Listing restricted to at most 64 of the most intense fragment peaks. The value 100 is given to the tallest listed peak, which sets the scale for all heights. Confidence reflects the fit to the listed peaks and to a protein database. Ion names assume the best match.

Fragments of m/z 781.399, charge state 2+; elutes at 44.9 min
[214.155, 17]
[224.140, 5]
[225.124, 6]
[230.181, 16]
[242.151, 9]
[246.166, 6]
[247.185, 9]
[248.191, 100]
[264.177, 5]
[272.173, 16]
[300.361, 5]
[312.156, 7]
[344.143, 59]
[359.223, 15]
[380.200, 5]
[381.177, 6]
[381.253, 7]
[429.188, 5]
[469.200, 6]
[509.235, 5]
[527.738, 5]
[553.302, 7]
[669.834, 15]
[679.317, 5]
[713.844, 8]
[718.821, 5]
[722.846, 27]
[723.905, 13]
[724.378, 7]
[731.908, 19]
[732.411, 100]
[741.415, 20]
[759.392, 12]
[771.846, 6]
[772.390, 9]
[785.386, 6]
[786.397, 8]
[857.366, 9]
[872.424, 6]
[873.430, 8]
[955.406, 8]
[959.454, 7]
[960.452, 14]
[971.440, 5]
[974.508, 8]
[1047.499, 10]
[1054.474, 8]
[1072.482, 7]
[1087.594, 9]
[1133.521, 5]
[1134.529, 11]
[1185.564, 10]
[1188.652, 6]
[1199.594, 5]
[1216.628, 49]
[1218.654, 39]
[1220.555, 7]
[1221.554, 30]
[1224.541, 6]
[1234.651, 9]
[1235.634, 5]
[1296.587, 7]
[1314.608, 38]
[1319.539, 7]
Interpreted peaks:
* 248.191 = y2 +PK(+4)
* 1218.654 = y11
* 344.143 = b2 +R(+6)T(ph)
* 1072.482 = b9
* 1185.564 = b10 +L
* 1314.608 = b11 +E
* 230.181 = y2-H2O
* 359.223 = y3-H2O
* 246.166 = b2-H3PO4
* 955.406 = b8-H2O
* 974.508 = b9-H3PO4
* 1054.474 = b9-H2O
* 527.738 = b9-H2O 2+
* 1087.594 = b10-H3PO4
* 1216.628 = b11-H3PO4
* 1296.587 = b11-H2O
* 732.411 = p-H3PO4 2+
* 772.390 = p-H2O 2+
Candidate sequences:
- R(+6)T(ph)PNETTSVLEPK(+4): weak
Measured neutral mass: 1560.783 Da

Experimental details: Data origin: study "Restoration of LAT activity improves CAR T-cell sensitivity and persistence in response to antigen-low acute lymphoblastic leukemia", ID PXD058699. The material is from Homo sapiens. Protease used: trypsin. The instrument was Q Exactive HF-X, and the fragmentation method was HCD.